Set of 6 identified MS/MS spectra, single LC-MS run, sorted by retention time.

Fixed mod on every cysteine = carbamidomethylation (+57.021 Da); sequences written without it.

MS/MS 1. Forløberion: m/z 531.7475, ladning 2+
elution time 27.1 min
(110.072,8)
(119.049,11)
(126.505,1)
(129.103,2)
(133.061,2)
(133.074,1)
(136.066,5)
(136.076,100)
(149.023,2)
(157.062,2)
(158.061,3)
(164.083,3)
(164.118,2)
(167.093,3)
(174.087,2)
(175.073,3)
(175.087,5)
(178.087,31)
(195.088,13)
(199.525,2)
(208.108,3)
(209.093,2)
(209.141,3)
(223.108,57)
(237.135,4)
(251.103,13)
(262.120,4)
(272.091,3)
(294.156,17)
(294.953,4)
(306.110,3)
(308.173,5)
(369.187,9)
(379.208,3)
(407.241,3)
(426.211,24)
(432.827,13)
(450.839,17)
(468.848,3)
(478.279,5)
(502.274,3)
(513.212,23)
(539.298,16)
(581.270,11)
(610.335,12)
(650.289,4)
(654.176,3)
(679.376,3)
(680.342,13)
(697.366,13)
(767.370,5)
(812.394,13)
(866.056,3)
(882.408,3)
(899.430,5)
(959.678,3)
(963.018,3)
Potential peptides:
1) YSN[+0.9840]SALGHVN (almost certain)
Mass error: +2.5 ppm
Assigned peaks:
(110.072,8) <imm(H)>
(119.049,11) <unassigned>
(126.505,1) <unassigned>
(129.103,2) <unassigned>
(133.061,2) <y1>
(133.074,1) <unassigned>
(136.066,5) <unassigned>
(136.076,100) <imm(Y)>
(149.023,2) <unassigned>
(157.062,2) <unassigned>
(158.061,3) <unassigned>
(164.083,3) <unassigned>
(164.118,2) <unassigned>
(167.093,3) <int GH-CO>
(174.087,2) <unassigned>
(175.073,3) <unassigned>
(175.087,5) <unassigned>
(178.087,31) <unassigned>
(195.088,13) <int GH>
(199.525,2) <unassigned>
(208.108,3) <unassigned>
(209.093,2) <unassigned>
(209.141,3) <int HV-CO>
(223.108,57) <a2>
(237.135,4) <int HV>
(251.103,13) <b2>
(262.120,4) <unassigned>
(272.091,3) <unassigned>
(294.156,17) <int GHV>
(294.953,4) <unassigned>
(306.110,3) <unassigned>
(308.173,5) <int LGH>
(369.187,9) <y3>
(379.208,3) <int ALGH>
(407.241,3) <int LGHV>
(426.211,24) <y4>
(432.827,13) <unassigned>
(450.839,17) <unassigned>
(468.848,3) <unassigned>
(478.279,5) <unassigned>
(502.274,3) <unassigned>
(513.212,23) <unassigned>
(539.298,16) <y5>
(581.270,11) <unassigned>
(610.335,12) <y6>
(650.289,4) <unassigned>
(654.176,3) <unassigned>
(679.376,3) <unassigned>
(680.342,13) <y7-NH3>
(697.366,13) <y7>
(767.370,5) <unassigned>
(812.394,13) <y8>
(866.056,3) <unassigned>
(882.408,3) <y9-NH3>
(899.430,5) <y9>
(959.678,3) <unassigned>
(963.018,3) <unassigned>

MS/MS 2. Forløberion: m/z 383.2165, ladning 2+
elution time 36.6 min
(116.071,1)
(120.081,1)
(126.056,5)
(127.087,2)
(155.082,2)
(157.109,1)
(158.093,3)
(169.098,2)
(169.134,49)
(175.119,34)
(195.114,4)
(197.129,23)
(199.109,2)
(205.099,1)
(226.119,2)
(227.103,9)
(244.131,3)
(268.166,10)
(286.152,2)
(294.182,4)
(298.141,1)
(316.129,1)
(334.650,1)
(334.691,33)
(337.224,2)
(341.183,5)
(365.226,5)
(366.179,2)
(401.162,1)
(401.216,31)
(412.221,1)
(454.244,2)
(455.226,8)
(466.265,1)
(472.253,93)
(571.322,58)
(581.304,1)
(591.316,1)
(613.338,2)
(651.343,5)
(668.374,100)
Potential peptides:
1) PPVAPER (almost certain)
Mass error: +0.5 ppm
Assigned peaks:
(116.071,1) <unassigned>
(120.081,1) <unassigned>
(126.056,5) <unassigned>
(127.087,2) <unassigned>
(155.082,2) <unassigned>
(157.109,1) <y1-H2O>
(158.093,3) <y1-NH3>
(169.098,2) <int AP>
(169.134,49) <int PV-CO>
(175.119,34) <y1>
(195.114,4) <b2>
(197.129,23) <int PV>
(199.109,2) <int PE-CO>
(205.099,1) <unassigned>
(226.119,2) <unassigned>
(227.103,9) <int PE>
(244.131,3) <unassigned>
(268.166,10) <int PVA>
(286.152,2) <y2-H2O>
(294.182,4) <b3>
(298.141,1) <int APE>
(316.129,1) <unassigned>
(334.650,1) <unassigned>
(334.691,33) <y6²⁺>
(337.224,2) <unassigned>
(341.183,5) <unassigned>
(365.226,5) <unassigned>
(366.179,2) <unassigned>
(401.162,1) <unassigned>
(401.216,31) <y3>
(412.221,1) <unassigned>
(454.244,2) <y4-H2O>
(455.226,8) <y4-NH3>
(466.265,1) <unassigned>
(472.253,93) <y4>
(571.322,58) <y5>
(581.304,1) <unassigned>
(591.316,1) <b6>
(613.338,2) <unassigned>
(651.343,5) <y6-NH3>
(668.374,100) <y6>

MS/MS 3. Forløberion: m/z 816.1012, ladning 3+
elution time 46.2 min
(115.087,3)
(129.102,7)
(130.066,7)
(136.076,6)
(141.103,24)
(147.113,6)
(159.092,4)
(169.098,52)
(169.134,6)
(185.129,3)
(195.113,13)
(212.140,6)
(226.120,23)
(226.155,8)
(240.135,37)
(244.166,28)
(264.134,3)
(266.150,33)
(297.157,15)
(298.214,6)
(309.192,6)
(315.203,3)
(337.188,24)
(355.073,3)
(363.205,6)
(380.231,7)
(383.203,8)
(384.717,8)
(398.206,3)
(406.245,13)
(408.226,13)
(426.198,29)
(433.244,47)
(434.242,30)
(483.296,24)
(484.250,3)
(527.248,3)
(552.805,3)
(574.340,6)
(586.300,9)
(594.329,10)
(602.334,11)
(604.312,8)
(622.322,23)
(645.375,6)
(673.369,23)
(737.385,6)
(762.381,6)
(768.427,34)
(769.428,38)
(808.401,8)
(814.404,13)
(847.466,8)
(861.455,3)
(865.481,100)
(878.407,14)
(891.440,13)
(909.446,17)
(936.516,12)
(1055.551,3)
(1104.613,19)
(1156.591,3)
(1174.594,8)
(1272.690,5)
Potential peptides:
1) PQAEPVWTPPAPAPAAPPSTPAAPK (almost certain)
Mass error: +5.1 ppm
Assigned peaks:
(115.087,3) <unassigned>
(129.102,7) <y1-H2O>
(130.066,7) <unassigned>
(136.076,6) <unassigned>
(141.103,24) <int PA-CO>
(147.113,6) <y1>
(159.092,4) <imm(W)>
(169.098,52) <int PA>
(169.134,6) <unassigned>
(185.129,3) <unassigned>
(195.113,13) <int PP>
(212.140,6) <unassigned>
(226.120,23) <b2>
(226.155,8) <y2-H2O>
(240.135,37) <int APA>
(244.166,28) <y2>
(264.134,3) <unassigned>
(266.150,33) <int PPA>
(297.157,15) <b3>
(298.214,6) <unassigned>
(309.192,6) <unassigned>
(315.203,3) <y3>
(337.188,24) <int PAPA>
(355.073,3) <unassigned>
(363.205,6) <int PPAP>
(380.231,7) <unassigned>
(383.203,8) <unassigned>
(384.717,8) <y8²⁺>
(398.206,3) <a4>
(406.245,13) <unassigned>
(408.226,13) <int PAPAA>
(426.198,29) <b4>
(433.244,47) <y9²⁺>
(434.242,30) <int PPAPA>
(483.296,24) <y5>
(484.250,3) <unassigned>
(527.248,3) <unassigned>
(552.805,3) <y12²⁺>
(574.340,6) <unassigned>
(586.300,9) <unassigned>
(594.329,10) <a6>
(602.334,11) <unassigned>
(604.312,8) <b6-H2O>
(622.322,23) <b6>
(645.375,6) <unassigned>
(673.369,23) <unassigned>
(737.385,6) <unassigned>
(762.381,6) <unassigned>
(768.427,34) <y8>
(769.428,38) <y17²⁺>
(808.401,8) <b7>
(814.404,13) <unassigned>
(847.466,8) <y9-H2O>
(861.455,3) <unassigned>
(865.481,100) <y9>
(878.407,14) <unassigned>
(891.440,13) <b8-H2O>
(909.446,17) <b8>
(936.516,12) <y10>
(1055.551,3) <unassigned>
(1104.613,19) <y12>
(1156.591,3) <b11-H2O>
(1174.594,8) <b11>
(1272.690,5) <y14>

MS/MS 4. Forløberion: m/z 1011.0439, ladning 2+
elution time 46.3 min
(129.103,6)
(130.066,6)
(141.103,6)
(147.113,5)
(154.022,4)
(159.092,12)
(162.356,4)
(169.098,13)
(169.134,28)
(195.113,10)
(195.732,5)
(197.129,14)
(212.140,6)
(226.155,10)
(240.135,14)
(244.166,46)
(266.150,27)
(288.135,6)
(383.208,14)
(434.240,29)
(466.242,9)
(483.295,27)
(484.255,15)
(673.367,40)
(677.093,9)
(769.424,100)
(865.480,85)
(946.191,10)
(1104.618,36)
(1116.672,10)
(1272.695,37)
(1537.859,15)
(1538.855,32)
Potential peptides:
1) PVWTPPAPAPAAPPSTPAAPK (highly likely)
Mass error: -2.4 ppm
Assigned peaks:
(129.103,6) <y1-H2O>
(130.066,6) <unassigned>
(141.103,6) <int PA-CO>
(147.113,5) <y1>
(154.022,4) <unassigned>
(159.092,12) <imm(W)>
(162.356,4) <unassigned>
(169.098,13) <int PA>
(169.134,28) <a2>
(195.113,10) <int PP>
(195.732,5) <unassigned>
(197.129,14) <b2>
(212.140,6) <unassigned>
(226.155,10) <y2-H2O>
(240.135,14) <int APA>
(244.166,46) <y2>
(266.150,27) <int PPA>
(288.135,6) <int WT>
(383.208,14) <b3>
(434.240,29) <int PPAPA>
(466.242,9) <b4-H2O>
(483.295,27) <y5>
(484.255,15) <b4>
(673.367,40) <unassigned>
(677.093,9) <unassigned>
(769.424,100) <y17²⁺>
(865.480,85) <y9>
(946.191,10) <unassigned>
(1104.618,36) <y12>
(1116.672,10) <unassigned>
(1272.695,37) <y14>
(1537.859,15) <y17>
(1538.855,32) <unassigned>

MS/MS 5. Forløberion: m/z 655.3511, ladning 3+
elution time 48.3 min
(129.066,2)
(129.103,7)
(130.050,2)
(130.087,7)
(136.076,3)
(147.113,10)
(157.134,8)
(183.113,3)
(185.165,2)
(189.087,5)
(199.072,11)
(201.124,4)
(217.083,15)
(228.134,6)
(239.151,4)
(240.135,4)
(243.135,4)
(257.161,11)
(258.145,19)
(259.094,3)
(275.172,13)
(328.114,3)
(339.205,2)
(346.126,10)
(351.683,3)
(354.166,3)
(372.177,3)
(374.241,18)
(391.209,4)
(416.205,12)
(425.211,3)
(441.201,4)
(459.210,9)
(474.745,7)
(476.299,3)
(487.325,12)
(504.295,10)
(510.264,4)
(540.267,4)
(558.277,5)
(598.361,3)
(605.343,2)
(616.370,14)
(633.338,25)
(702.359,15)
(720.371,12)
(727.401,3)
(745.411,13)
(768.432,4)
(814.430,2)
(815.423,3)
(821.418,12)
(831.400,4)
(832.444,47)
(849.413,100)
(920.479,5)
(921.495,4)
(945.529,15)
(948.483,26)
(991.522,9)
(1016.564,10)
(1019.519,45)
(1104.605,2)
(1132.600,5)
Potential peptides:
1) RAYLESEVAISEELVQK (almost certain)
Mass error: +2.7 ppm
Assigned peaks:
(129.066,2) <unassigned>
(129.103,7) <y1-H2O>
(130.050,2) <unassigned>
(130.087,7) <y1-NH3>
(136.076,3) <imm(Y)>
(147.113,10) <y1>
(157.134,8) <unassigned>
(183.113,3) <int IS-H2O>
(185.165,2) <unassigned>
(189.087,5) <int ES-CO>
(199.072,11) <int ES-H2O>
(201.124,4) <int IS>
(217.083,15) <int ES>
(228.134,6) <int VQ>
(239.151,4) <unassigned>
(240.135,4) <unassigned>
(243.135,4) <int LE>
(257.161,11) <y2-H2O>
(258.145,19) <y2-NH3>
(259.094,3) <int EE>
(275.172,13) <y2>
(328.114,3) <int ESE-H2O>
(339.205,2) <unassigned>
(346.126,10) <int ESE>
(351.683,3) <b6-H2O²⁺>
(354.166,3) <int EEL-H2O>
(372.177,3) <int EEL>
(374.241,18) <y3>
(391.209,4) <b3>
(416.205,12) <b7-H2O²⁺>
(425.211,3) <b7²⁺>
(441.201,4) <unassigned>
(459.210,9) <int LESE>
(474.745,7) <b8²⁺>
(476.299,3) <a4>
(487.325,12) <y4>
(504.295,10) <b4>
(510.264,4) <b9²⁺>
(540.267,4) <unassigned>
(558.277,5) <unassigned>
(598.361,3) <y5-H2O>
(605.343,2) <a5>
(616.370,14) <y5>
(633.338,25) <b5>
(702.359,15) <b6-H2O>
(720.371,12) <b6>
(727.401,3) <y6-H2O>
(745.411,13) <y6>
(768.432,4) <unassigned>
(814.430,2) <y7-H2O>
(815.423,3) <y7-NH3>
(821.418,12) <a7>
(831.400,4) <b7-H2O>
(832.444,47) <y7>
(849.413,100) <b7>
(920.479,5) <unassigned>
(921.495,4) <unassigned>
(945.529,15) <y8>
(948.483,26) <b8>
(991.522,9) <a9>
(1016.564,10) <y9>
(1019.519,45) <b9>
(1104.605,2) <a10>
(1132.600,5) <b10>

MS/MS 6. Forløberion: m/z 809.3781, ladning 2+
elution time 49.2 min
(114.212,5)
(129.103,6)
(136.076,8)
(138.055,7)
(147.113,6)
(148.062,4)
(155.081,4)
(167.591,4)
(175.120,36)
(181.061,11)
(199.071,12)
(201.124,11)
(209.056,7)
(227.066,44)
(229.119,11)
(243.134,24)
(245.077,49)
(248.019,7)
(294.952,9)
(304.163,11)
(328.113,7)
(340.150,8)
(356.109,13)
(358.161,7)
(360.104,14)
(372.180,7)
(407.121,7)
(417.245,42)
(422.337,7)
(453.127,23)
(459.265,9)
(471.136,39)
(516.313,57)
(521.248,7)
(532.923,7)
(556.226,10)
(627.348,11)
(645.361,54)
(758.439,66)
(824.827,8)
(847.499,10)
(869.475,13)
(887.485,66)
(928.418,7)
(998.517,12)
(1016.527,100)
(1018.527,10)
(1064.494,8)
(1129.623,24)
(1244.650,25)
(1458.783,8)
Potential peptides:
1) EDEDLEELEVLER (almost certain)
Mass error: -0.0 ppm
Assigned peaks:
(114.212,5) <unassigned>
(129.103,6) <unassigned>
(136.076,8) <unassigned>
(138.055,7) <unassigned>
(147.113,6) <unassigned>
(148.062,4) <unassigned>
(155.081,4) <unassigned>
(167.591,4) <unassigned>
(175.120,36) <y1>
(181.061,11) <unassigned>
(199.071,12) <unassigned>
(201.124,11) <int DL-CO>
(209.056,7) <unassigned>
(227.066,44) <b2-H2O>
(229.119,11) <int DL>
(243.134,24) <int LE>
(245.077,49) <b2>
(248.019,7) <unassigned>
(294.952,9) <unassigned>
(304.163,11) <y2>
(328.113,7) <unassigned>
(340.150,8) <int EDL-H2O>
(356.109,13) <b3-H2O>
(358.161,7) <int EDL>
(360.104,14) <int DED>
(372.180,7) <int LEE>
(407.121,7) <unassigned>
(417.245,42) <y3>
(422.337,7) <unassigned>
(453.127,23) <unassigned>
(459.265,9) <unassigned>
(471.136,39) <b4-H2O>
(516.313,57) <y4>
(521.248,7) <unassigned>
(532.923,7) <unassigned>
(556.226,10) <unassigned>
(627.348,11) <y5-H2O>
(645.361,54) <y5>
(758.439,66) <y6>
(824.827,8) <unassigned>
(847.499,10) <unassigned>
(869.475,13) <y7-H2O>
(887.485,66) <y7>
(928.418,7) <unassigned>
(998.517,12) <y8-H2O>
(1016.527,100) <y8>
(1018.527,10) <unassigned>
(1064.494,8) <unassigned>
(1129.623,24) <y9>
(1244.650,25) <y10>
(1458.783,8) <unassigned>

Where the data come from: The sample was taken from Homo sapiens. Ions fragmented via HCD.